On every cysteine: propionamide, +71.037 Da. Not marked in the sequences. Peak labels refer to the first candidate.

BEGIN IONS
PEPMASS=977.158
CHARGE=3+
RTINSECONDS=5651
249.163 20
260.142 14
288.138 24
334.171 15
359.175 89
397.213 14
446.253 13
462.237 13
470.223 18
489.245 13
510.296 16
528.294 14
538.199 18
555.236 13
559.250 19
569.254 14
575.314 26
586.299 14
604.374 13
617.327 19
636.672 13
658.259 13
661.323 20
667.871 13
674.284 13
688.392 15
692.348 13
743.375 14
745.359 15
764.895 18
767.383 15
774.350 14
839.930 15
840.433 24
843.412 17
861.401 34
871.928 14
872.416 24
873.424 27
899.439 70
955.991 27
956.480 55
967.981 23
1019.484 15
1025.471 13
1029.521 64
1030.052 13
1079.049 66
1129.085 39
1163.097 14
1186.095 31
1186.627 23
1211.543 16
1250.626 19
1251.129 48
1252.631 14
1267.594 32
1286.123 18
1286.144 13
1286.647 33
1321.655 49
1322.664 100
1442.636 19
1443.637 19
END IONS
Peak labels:
260.142 → a2
288.138 → b2
359.175 → b3
559.250 → b5
604.374 → y5
674.284 → b6
764.895 → y14^2
872.416 → b8
873.424 → b8 isotope
899.439 → y17^2
955.991 → y18^2
967.981 → b18-NH3^2
1019.484 → b9
1029.521 → y19^2
1079.049 → y20^2
1186.095 → y22^2
1250.626 → y23^2
1251.129 → y23^2 isotope
1286.144 → y24^2
1286.647 → b12
1321.655 → y25^2
Matches:
* CLAAEDVVFIGPDTHAIQAMGDKIESK, probability 90%
Modifications: only the fixed ones
Share of listed intensity explained: 45%
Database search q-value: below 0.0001
Protein: Propionyl-CoA carboxylase alpha chain, mitochondrial (PCCA, P05165)
Observed mass: 2928.452 Da
Residues the ladder does not order: C1-L2, G11-P12, T14-D22, K23-K27

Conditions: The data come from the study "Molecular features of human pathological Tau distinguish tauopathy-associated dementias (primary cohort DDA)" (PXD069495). Sample origin: Homo sapiens. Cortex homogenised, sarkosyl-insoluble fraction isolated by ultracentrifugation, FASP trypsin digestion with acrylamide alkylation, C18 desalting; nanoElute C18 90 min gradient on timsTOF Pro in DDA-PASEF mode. Conditions of this sample: material: cerebral cortex; clinical group: chronic traumatic encephalopathy; extract: sarkosyl-insoluble fraction. The enzyme used for digestion was trypsin. Spectrometer: timsTOF Pro.